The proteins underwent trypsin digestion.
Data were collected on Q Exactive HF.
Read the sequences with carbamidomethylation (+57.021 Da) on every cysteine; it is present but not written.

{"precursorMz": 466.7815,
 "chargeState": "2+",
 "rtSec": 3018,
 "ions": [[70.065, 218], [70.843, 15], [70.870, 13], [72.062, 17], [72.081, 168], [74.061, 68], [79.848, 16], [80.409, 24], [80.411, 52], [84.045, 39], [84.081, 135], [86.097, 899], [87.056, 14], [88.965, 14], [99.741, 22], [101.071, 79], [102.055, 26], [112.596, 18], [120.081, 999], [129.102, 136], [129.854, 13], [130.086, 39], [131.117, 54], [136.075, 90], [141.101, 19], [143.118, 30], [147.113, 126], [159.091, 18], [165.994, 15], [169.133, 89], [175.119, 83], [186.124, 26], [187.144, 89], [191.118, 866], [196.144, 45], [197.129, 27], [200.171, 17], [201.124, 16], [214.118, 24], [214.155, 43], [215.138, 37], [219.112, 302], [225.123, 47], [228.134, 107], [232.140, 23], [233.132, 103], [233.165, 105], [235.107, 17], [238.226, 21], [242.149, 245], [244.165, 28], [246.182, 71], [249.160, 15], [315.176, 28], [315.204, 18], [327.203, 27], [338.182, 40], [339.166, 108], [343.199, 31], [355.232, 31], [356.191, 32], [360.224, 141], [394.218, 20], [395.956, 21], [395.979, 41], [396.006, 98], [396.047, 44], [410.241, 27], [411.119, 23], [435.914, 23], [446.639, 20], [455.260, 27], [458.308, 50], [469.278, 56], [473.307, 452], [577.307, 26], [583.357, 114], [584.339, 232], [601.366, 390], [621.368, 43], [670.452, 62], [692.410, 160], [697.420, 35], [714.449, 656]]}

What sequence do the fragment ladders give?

Precursor m/z 466.7815 at 2+ works out to 931.548 Da neutral mass.

y ladder (C-terminus first), start = water + proton (19.018):
y1 147.113: +128.095 = K
y2 246.182: +99.069 = V
y3 360.224: +114.042 = N
y4 473.307: +113.083 = L/I
y5 601.366: +128.059 = Q
y6 714.449: +113.083 = L/I
From the final y ion to the full peptide (MH+): 218.11 = a gap that could be A + F

Result: (218.11 Da)LQLNVK, incomplete where a mass is shown. L is written for L/I.

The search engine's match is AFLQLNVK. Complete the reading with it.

- AF: calculated 218.106, observed 218.11
Whole peptide: calculated 931.549 Da, measured 931.548.

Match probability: 0.99
Assigned peaks: y1 (147.113) | y2 (246.182) | y3 (360.224) | y4 (473.307) | y5 (601.366) | y6 (714.449) | b2 (219.112) | y1-18 (129.102) | y1-17 (130.086) | y3-17 (343.199) | y5-17 (584.339) | y6-17 (697.420) | a2 (191.118) | internal NV-28 (186.124) | internal NV (214.118) | internal LQ-28 (214.155) | internal LN (228.134) | internal LQ (242.149) | internal LNV (327.203) | internal LQL (355.232) | internal QLN (356.191) | internal QLNV (455.260) | internal LQLN (469.278) | Imm-V (72.081) | Imm-Q-17 (84.045) | Imm-K-17 (84.081) | Imm-L/I (86.097) | Imm-N (87.056) | Imm-Q (101.071) | Imm-F (120.081)